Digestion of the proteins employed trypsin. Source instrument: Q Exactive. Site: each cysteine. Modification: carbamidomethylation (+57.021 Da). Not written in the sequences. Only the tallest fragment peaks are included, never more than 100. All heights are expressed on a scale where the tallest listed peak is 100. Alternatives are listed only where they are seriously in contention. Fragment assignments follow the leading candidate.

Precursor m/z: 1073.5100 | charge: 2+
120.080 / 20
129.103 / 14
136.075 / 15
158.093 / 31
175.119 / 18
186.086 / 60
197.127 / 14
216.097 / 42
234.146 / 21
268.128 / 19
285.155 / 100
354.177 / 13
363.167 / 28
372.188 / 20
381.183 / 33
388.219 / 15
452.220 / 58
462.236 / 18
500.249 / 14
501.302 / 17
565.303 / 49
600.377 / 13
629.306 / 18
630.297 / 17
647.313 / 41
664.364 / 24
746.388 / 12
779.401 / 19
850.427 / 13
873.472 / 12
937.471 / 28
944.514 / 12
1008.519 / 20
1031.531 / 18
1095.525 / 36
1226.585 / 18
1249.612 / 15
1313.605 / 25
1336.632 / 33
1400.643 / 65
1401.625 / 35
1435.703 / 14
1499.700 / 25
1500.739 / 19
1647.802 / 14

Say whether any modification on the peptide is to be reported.
Yes. The peptide carries the following: oxidation on M19.

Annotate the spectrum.
120.080 is immonium F; 129.103 is y1-H2O+; 158.093 is a2+; 186.086 is b2+; 216.097 is int(SQ); 234.146 is y2+; 268.128 is b3-NH3+; 285.155 is b3+; 354.177 is b4-H2O+; 363.167 is y3-H2O+; 372.188 is b4+; 381.183 is y3+; 388.219 is y4-CH4SO+; 452.220 is y4+; 462.236 is int(VSQF); 500.249 is b5+; 501.302 is y5-CH4SO+; 565.303 is y5+; 600.377 is y6-CH4SO+; 629.306 is b6-H2O+; 630.297 is b6-NH3+; 647.313 is b6+; 664.364 is y6+; 746.388 is b7+; 779.401 is y7+; 850.427 is y8+; 873.472 is y9-CH4SO+; 937.471 is y9+; 1008.519 is y10+; 1095.525 is y11+; 1226.585 is y12+; 1249.612 is y13-CH4SO+; 1313.605 is y13+; 1400.643 is y14+; 1499.700 is y15+

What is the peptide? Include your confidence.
{"NAVSQFVSSMSASADVLAM[Oxidation]SK": "99%"}

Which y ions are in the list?
y2, y3, y4, y5, y6, y7, y8, y9, y10, y11, y12, y13, y14 and y15.

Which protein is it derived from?
Cytochrome b-c1 complex subunit Rieske, mitochondrial (Uqcrfs1, P20788), residues 131 to 151.

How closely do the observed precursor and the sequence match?
Error in ppm: -1.3 (calculated m/z 1073.5114).